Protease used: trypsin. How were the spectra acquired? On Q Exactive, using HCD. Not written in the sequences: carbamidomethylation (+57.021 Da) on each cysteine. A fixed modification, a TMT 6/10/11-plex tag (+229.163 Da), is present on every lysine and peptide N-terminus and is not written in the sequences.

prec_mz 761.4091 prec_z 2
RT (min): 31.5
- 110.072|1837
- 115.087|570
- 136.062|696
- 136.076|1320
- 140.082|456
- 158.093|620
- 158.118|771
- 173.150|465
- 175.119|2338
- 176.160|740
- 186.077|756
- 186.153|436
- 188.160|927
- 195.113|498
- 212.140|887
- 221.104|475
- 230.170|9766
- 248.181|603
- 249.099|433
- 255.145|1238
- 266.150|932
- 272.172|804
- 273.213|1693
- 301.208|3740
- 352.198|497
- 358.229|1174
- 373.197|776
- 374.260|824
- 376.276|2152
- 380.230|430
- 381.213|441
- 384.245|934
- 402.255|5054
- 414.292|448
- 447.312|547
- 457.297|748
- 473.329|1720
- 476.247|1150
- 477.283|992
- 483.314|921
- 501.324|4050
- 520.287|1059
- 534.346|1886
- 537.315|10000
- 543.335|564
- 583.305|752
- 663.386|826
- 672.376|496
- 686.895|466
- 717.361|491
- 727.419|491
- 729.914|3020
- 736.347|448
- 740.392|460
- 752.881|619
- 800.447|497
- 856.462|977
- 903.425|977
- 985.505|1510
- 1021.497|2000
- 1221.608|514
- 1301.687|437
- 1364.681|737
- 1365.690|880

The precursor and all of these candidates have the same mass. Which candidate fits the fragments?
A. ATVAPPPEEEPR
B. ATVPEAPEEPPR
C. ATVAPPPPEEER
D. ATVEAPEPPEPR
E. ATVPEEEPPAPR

Select E (ATVPEEEPPAPR). Matched fragment ions of the b and y series: 7 for A, 8 for B, 6 for C, 7 for D and 11 for E.

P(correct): 0.99
Labelled peaks: 175.119 is y1 | 272.172 is y2 | 537.315 is y5 | 1021.497 is y9 | 1221.608 is y11 | 301.208 is b1 | 402.255 is b2 | 501.324 is b3 | 727.419 is b5 | 856.462 is b6 | 985.505 is b7 | 158.093 is y1-NH3 | 255.145 is y2-NH3 | 520.287 is y5-NH3 | 384.245 is b2-H2O | 483.314 is b3-H2O | 273.213 is a1 | 374.260 is a2 | 473.329 is a3 | 195.113 is PP internal | 266.150 is PPA internal | 230.170 is whole tag